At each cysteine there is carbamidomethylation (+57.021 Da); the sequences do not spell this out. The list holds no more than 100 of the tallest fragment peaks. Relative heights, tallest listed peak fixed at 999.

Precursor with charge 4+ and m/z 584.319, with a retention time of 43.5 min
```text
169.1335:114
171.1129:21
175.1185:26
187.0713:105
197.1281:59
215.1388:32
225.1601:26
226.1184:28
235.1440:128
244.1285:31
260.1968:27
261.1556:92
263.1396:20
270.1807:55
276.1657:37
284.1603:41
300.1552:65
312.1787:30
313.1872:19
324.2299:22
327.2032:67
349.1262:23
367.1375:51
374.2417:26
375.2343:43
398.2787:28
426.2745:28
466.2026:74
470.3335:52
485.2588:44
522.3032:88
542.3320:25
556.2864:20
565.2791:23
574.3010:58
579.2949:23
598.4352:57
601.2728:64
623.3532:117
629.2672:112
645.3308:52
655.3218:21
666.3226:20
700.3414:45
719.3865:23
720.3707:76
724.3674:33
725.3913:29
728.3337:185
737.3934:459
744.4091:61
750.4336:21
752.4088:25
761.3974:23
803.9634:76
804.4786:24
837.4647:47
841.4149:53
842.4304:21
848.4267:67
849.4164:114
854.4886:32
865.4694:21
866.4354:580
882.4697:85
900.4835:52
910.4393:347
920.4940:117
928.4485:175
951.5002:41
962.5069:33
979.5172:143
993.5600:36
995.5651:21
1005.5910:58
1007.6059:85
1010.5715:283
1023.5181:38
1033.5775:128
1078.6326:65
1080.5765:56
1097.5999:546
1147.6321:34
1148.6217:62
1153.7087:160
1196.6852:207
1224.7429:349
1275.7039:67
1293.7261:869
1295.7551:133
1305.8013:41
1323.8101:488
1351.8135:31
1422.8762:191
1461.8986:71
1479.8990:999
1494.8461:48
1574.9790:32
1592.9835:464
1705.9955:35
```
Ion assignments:
ion	m/z
y2	261.1556
y3	374.2417
y5	542.3320
y9	1010.5715
y10	1097.5999
y11	1196.6852
y12	1293.7261
y15^2+	803.9634
y16	1705.9955
b2	263.1396
b5	629.2672
b6	728.3337
b7	841.4149
b8	928.4485
y2-NH3	244.1285
y9-NH3	993.5600
y10-NH3	1080.5765
y12-H2O	1275.7039
b8-H2O	910.4393
b9-H2O	1023.5181
a2	235.1440
a5	601.2728
a6	700.3414
int. PVS	284.1603
int. NDH	367.1375
int. VNDH	466.2026
Proposed peptides: {"YVNDHVISIPVSPTRNPALNK": "high"}
Mods: none | Cleavages seen: 12 of 20 | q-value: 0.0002 | Protein: TATA-binding protein-associated factor (TAF14, A0A1D8PH31) | Species: Candida albicans | Measured neutral mass: 2333.247 Da | Order not fixed by the main ion series: Y1-V2, N3-H5, P13-N16, P17-A18, N20-K21
Apparently also in the isolation window: DALENTFVTR (2+), giving y1 175.1185, b2 187.0713, y2 276.1657, b3 300.1552, y3 375.2343, y4 522.3032, y5 623.3532, y6 737.3934, y7 866.4354, y8 979.5172

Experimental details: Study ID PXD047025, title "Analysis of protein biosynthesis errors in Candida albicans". The sample derives from Candida albicans. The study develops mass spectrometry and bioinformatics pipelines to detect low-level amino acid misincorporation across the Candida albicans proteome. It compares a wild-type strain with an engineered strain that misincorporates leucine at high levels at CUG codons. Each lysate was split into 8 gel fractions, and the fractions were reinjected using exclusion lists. Conditions of this sample: strain: T0; genotype: wild type; material: cells; medium: YPD; time: exponential phase (OD 1.0-1.5). Proteolysis: trypsin. The instrument was Q Exactive.